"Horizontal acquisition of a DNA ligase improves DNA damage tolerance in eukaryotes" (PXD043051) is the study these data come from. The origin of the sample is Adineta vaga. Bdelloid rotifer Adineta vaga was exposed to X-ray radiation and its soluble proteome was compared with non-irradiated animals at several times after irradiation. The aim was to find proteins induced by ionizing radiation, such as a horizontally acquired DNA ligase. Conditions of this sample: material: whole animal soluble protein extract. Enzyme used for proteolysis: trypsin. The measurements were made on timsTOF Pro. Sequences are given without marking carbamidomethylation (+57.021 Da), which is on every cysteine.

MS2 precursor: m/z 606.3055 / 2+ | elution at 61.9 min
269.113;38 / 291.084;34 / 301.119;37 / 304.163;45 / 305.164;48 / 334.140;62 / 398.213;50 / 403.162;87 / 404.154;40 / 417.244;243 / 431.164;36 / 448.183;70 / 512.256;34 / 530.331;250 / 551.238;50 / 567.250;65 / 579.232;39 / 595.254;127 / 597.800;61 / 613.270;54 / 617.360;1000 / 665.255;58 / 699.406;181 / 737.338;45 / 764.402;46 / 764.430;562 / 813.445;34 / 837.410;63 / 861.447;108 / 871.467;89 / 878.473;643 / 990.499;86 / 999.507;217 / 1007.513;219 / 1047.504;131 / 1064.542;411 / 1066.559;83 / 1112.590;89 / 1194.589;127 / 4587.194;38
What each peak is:
  304.163 y2
  334.140 b3
  417.244 y3
  431.164 b4-NH3
  448.183 b4
  530.331 y4
  595.254 b5
  597.800 precursor-NH3 2+
  617.360 y5
  665.255 b6-NH3
  764.430 y6
  861.447 y7-NH3
  878.473 y7
  990.499 y8-NH3
  1007.513 y8
  1047.504 y9-NH3
  1064.542 y9
Putative IDs:
#1 FGENFSLLER - 0.99
Modified residues: none | Monoisotopic mass: 1210.5982 Da | Error: -1.5 ppm | Matched intensity: 72%